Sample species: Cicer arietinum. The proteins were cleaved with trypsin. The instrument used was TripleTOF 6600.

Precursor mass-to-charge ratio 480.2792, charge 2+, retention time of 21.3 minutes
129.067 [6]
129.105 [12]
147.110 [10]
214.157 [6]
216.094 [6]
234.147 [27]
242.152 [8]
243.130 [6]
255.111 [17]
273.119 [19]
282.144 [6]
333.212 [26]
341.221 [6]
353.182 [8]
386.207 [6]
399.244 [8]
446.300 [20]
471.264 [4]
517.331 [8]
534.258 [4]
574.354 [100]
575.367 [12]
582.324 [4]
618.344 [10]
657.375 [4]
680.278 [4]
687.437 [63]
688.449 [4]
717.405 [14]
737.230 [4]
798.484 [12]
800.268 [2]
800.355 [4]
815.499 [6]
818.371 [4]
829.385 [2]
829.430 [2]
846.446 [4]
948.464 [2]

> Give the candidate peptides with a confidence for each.
GSQIGAIVSK
Chance of being right: 99%
Also possible: none

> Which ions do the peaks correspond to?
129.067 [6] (int. GA)
129.105 [12] (?)
147.110 [10] (y1)
214.157 [6] (int. QI-CO)
216.094 [6] (?)
234.147 [27] (y2)
242.152 [8] (int. QI)
243.130 [6] (?)
255.111 [17] (b3-H2O)
273.119 [19] (b3)
282.144 [6] (?)
333.212 [26] (y3)
341.221 [6] (?)
353.182 [8] (?)
386.207 [6] (b4)
399.244 [8] (y8-H2O++)
446.300 [20] (y4)
471.264 [4] (?)
517.331 [8] (y5)
534.258 [4] (?)
574.354 [100] (y6)
575.367 [12] (?)
582.324 [4] (?)
618.344 [10] (?)
657.375 [4] (?)
680.278 [4] (?)
687.437 [63] (y7)
688.449 [4] (?)
717.405 [14] (?)
737.230 [4] (?)
798.484 [12] (y8-NH3)
800.268 [2] (?)
800.355 [4] (?)
815.499 [6] (y8)
818.371 [4] (?)
829.385 [2] (?)
829.430 [2] (?)
846.446 [4] (?)
948.464 [2] (?)

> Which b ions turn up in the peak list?
b3 and b4.

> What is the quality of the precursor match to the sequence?
Expected m/z 480.2796; deviation -0.9 ppm.